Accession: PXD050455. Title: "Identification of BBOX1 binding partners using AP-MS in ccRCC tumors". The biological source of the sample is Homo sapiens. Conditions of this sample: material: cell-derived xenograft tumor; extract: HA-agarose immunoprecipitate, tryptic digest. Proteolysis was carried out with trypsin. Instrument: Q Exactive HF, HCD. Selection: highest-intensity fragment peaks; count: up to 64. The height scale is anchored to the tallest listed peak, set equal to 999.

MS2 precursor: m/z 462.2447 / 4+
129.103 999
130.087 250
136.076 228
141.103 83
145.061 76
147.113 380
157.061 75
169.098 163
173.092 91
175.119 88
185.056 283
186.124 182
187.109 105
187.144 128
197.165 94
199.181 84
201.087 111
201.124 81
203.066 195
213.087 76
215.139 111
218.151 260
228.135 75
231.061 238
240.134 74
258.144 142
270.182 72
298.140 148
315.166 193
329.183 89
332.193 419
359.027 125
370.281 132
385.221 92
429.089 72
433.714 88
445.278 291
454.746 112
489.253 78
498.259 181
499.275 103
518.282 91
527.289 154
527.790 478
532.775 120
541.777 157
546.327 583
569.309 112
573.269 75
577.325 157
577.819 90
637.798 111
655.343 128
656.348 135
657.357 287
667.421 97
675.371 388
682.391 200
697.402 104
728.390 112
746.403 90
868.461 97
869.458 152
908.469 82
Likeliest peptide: KKLPAEN[Deamidated]GSSSAETLNAK [highly likely]
Elemental formula: C77H132N22O30; Monoisotopic mass: 1844.9480 Da; Error: +0.9 ppm; Bond coverage: 10 of 17; Order taken from the database: P4-E6, N7-S11
What each peak is:
- 129.10: b2++
- 130.09: y1-NH3
- 141.10: PA-CO internal
- 145.06: GS internal
- 147.11: y1
- 169.10: PA internal
- 173.09: AE-CO internal
- 187.14: TL-CO internal
- 201.09: AE internal
- 201.12: y2-NH3
- 215.14: TL internal
- 218.15: y2
- 228.14: LN internal
- 298.14: PAE internal
- 315.17: y3-NH3
- 329.18: y6-H2O++
- 332.19: y3
- 370.28: b3
- 445.28: y4
- 454.75: b9-H2O++
- 498.26: b10-H2O++
- 541.78: b11-H2O++
- 546.33: y5
- 657.36: y6-H2O
- 667.42: b6
- 675.37: y6
- 728.39: y7-H2O
- 746.40: y7